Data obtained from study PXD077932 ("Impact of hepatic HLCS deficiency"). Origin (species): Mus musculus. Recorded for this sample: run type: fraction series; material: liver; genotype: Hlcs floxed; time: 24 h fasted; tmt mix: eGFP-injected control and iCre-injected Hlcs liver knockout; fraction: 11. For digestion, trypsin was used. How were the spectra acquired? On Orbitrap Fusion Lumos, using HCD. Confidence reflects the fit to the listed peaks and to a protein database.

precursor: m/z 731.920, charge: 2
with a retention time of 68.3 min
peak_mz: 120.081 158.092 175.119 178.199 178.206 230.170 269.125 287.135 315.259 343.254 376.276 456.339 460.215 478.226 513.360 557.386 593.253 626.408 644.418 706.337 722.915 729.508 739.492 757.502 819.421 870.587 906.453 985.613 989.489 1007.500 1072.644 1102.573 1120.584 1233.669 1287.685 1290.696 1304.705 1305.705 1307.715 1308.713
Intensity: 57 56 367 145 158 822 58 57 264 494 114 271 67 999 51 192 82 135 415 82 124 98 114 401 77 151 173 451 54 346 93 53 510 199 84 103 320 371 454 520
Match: (tmt)-LLTSILDSSER 99%
Theoretical neutral mass: 1461.8242 Da | Bond coverage: 9 of 10 | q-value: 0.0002 | From protein: Kynureninase (Kynu, Q9CXF0) | Location: 453-463 | Measured neutral mass: 1461.825 Da | Order not fixed by the main ion series: S9-E10
Ions assigned: y1 (175.119) | y4 (478.226) | y5 (593.253) | y6 (706.337) | y7 (819.421) | y8 (906.453) | y9 (1007.500) | y10 (1120.584) | b1 (343.254) | b2 (456.339) | b3 (557.386) | b4 (644.418) | b5 (757.502) | b6 (870.587) | b7 (985.613) | b8 (1072.644) | y1-NH3 (158.092) | y2-NH3 (287.135) | y4-H2O (460.215) | y9-H2O (989.489) | y10-H2O (1102.573) | b4-H2O (626.408) | b5-H2O (739.492) | a1 (315.259) | a5 (729.508) | precursor-H2O^2+ (722.915) | tag ion (230.170)